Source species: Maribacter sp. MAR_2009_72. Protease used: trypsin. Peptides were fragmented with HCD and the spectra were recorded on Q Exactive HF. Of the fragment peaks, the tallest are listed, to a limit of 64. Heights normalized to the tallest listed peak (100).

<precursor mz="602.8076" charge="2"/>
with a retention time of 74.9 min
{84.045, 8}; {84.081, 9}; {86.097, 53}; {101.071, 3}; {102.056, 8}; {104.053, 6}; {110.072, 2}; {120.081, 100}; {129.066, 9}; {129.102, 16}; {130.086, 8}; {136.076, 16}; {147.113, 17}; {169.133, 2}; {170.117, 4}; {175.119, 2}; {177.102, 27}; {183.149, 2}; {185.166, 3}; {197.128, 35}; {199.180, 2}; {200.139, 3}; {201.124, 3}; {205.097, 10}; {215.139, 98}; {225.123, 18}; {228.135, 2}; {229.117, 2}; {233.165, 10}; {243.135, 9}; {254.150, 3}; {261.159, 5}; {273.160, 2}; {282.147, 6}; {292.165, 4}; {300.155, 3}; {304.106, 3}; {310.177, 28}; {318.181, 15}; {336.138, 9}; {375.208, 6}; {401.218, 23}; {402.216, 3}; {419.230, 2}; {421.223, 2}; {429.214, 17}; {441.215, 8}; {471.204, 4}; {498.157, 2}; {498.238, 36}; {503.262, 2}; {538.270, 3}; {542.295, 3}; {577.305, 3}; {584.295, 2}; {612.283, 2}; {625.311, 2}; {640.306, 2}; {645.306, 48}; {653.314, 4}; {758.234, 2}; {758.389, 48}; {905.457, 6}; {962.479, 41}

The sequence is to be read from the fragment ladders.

At charge 2+, a precursor m/z of 602.8076 gives a neutral mass of 1203.601 Da.

y-ion series, C-terminus onward, starting at 19.018 (water plus a proton):
y1 147.113: +128.095 = K
y2 310.177: +163.064 = Y
y3 441.215: +131.038 = M
y4 498.238: +57.023 = G
y5 645.306: +147.068 = F
y6 758.389: +113.083 = L/I
y7 905.457: +147.068 = F
y8 962.479: +57.022 = G
Delta mass, final y ion to intact peptide (MH+): 242.13 = perhaps E + L/I, or K + N (order unknown)

The b series goes from the N-terminus, and its starting value is a proton (1.007):
b2 243.135: +242.128 = perhaps E + L/I, or K + N (order unknown)
b3 300.155: +57.020 = G

Partial sequence: [gap 242.128]GFLFGMYK. L is written for L/I.

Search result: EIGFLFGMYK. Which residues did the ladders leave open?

EI accounts for the 242.128 gap (calc. 242.127).
Peptide mass: 1203.600 Da (calculated).

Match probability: 99%
Peaks accounted for: {"y1": 147.11, "y2": 310.18, "y3": 441.22, "y4": 498.24, "y5": 645.31, "y6": 758.39, "y7": 905.46, "y8": 962.48, "b2": 243.14, "b3": 300.16, "y1-H2O": 129.10, "y1-NH3": 130.09, "y2-H2O": 292.17, "b2-H2O": 225.12, "b3-H2O": 282.15, "b4-H2O": 429.21, "b5-H2O": 542.30, "a1": 102.06, "a2": 215.14, "internal GF-CO": 177.10, "internal GF": 205.10, "internal FL-CO": 233.17, "internal FL": 261.16, "internal IGF": 318.18, "internal FGM": 336.14, "imm E-H2O": 84.05, "imm K-NH3": 84.08, "imm L/I": 86.10, "imm M": 104.05, "imm F": 120.08, "imm Y": 136.08}